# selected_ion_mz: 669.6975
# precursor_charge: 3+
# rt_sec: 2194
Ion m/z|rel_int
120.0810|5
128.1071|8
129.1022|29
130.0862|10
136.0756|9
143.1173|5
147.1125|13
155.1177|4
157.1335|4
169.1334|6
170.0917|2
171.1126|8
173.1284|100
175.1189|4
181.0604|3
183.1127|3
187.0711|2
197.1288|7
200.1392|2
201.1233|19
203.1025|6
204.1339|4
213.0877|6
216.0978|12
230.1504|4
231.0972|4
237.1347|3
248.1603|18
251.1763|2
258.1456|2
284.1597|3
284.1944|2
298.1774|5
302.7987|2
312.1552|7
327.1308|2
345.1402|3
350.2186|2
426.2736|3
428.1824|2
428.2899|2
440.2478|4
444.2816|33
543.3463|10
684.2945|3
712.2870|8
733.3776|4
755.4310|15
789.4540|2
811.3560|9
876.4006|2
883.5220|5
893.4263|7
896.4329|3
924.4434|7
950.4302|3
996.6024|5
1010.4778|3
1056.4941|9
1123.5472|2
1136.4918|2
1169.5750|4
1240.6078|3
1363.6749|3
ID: TVTENTEHVIKPDVPVTK
Conf.: good
Runners-up: none in contention
Mods: none; Calculated monoisotopic mass: 2006.0684 Da; Precursor mass error: +1.1 ppm; Intensity explained: 70%; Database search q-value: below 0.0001; Protein: Sec-independent protein translocase protein TatB (tatB, B4EWD3); Location: 143-160; Measured neutral mass: 2006.071 Da; Stretches of unproven order: T1-V2, T3-V9, P12-D13, P15-V16
Matched peaks: y1-H2O = 129.1022, y1-NH3 = 130.0862, y1 = 147.1125, int VP-CO = 169.1334, a2 = 173.1284, b2-H2O = 183.1127, int VP = 197.1288, b2 = 201.1233, int TE-CO = 203.1025, int PD = 213.0877, int NT = 216.0978, y2-H2O = 230.1504, int TE = 231.0972, int HV = 237.1347, y2 = 248.1603, b3-H2O = 284.1597, int PVT = 298.1774, int PDV = 312.1552, int TEN-H2O = 327.1308, int TEN = 345.1402, int HVI = 350.2186, y4-H2O = 426.2736, int KPDV = 440.2478, y4 = 444.2816, y5 = 543.3463, y7 = 755.4310, y8 = 883.5220, y9 = 996.6024

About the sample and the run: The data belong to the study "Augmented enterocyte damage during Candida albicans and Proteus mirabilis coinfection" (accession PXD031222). The study's record names Candida albicans and Proteus mirabilis HI4320. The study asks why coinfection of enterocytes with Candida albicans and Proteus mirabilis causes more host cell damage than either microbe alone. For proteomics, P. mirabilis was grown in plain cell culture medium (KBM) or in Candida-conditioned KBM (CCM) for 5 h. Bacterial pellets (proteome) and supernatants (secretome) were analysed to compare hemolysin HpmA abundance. Recorded for this sample: strain: HI4320; medium: KBM cell culture medium; treatment: none (unconditioned medium); time: 5 h. Digestion of the proteins employed trypsin. MS/MS acquired on Q Exactive HF.